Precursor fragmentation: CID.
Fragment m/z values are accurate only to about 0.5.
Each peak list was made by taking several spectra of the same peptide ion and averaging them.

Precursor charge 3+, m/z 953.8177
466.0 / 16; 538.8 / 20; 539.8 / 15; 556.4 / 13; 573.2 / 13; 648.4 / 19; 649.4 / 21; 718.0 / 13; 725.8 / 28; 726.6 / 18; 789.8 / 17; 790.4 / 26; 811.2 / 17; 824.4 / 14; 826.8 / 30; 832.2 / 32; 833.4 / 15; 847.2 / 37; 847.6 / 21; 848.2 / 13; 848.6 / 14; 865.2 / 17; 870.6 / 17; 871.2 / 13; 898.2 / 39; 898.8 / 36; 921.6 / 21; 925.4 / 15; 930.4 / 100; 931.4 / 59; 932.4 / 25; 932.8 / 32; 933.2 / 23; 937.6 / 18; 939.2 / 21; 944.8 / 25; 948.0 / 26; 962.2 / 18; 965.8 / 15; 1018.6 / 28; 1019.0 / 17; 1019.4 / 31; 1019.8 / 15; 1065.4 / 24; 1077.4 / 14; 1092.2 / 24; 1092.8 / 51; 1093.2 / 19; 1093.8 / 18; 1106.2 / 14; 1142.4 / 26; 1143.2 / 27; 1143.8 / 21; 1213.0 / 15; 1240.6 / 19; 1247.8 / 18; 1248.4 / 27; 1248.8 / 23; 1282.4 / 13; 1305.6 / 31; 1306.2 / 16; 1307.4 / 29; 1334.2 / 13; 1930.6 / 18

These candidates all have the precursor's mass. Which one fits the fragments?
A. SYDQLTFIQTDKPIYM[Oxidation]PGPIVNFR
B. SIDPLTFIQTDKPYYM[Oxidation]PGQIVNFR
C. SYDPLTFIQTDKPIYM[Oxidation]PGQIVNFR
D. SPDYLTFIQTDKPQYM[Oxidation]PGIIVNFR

Answer C: SYDPLTFIQTDKPIYM[Oxidation]PGQIVNFR. Matched b and y ions stand at 6 for A, 10 for B, 23 for C and 14 for D.

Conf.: very strong
Identified fragments:
- y8²⁺, 466.0
- y5, 648.4
- a6, 649.4
- y12²⁺, 725.8
- y13²⁺, 790.4
- b7, 824.4
- y21³⁺, 832.2
- y14²⁺, 847.2
- y22³⁺, 870.6
- y15²⁺, 898.2
- y8, 930.4
- y8 13C, 931.4
- b8, 937.6
- prec-H2O³⁺, 948.0
- y16²⁺, 962.2
- b16²⁺, 965.8
- y17²⁺, 1018.6
- b9, 1065.4
- y9, 1077.4
- y18²⁺, 1092.2
- y19²⁺, 1142.4
- b21²⁺, 1213.0
- y10, 1240.6
- y21²⁺, 1247.8
- y22²⁺, 1305.6
- b23-H2O²⁺, 1334.2